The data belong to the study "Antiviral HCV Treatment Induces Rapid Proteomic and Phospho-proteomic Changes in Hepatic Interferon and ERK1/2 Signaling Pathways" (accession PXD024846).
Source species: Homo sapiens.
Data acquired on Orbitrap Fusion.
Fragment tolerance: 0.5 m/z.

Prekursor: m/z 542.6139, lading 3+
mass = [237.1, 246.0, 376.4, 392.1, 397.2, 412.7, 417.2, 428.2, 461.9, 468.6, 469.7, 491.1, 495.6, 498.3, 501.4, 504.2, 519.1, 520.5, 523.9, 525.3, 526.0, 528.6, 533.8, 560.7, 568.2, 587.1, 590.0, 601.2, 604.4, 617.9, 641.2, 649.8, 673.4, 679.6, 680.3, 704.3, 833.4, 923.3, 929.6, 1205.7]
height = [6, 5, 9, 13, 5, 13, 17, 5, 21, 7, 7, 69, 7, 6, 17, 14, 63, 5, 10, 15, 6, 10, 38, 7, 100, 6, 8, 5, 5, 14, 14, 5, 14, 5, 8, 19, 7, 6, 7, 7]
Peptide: (tmt)-VLT(ph)GLENVVC(cam)GR - secure
Theoretical neutral mass: 1624.8211 Da
Error: -0.7 ppm
Explained intensity: 60%
Cleavages seen: 6 of 11
From protein: Colorectal mutant cancer protein (MCC, P23508)
Taxon: Homo sapiens
Neutral mass: 1624.820 Da
Residues the ladder does not order: V1-G4, C10-R12
Annotated peaks: 392.1 = y_3 | 397.2 = b_5^2 | 412.7 = b_6-H3PO4^2 | 417.2 = y_7^2 | 461.9 = b_6^2 | 491.1 = y_4 | 519.1 = b_7^2 | 525.3 = b_3-H3PO4 | 568.2 = b_8^2 | 617.9 = b_9^2 | 680.3 = b_4 | 704.3 = y_6 | 833.4 = y_7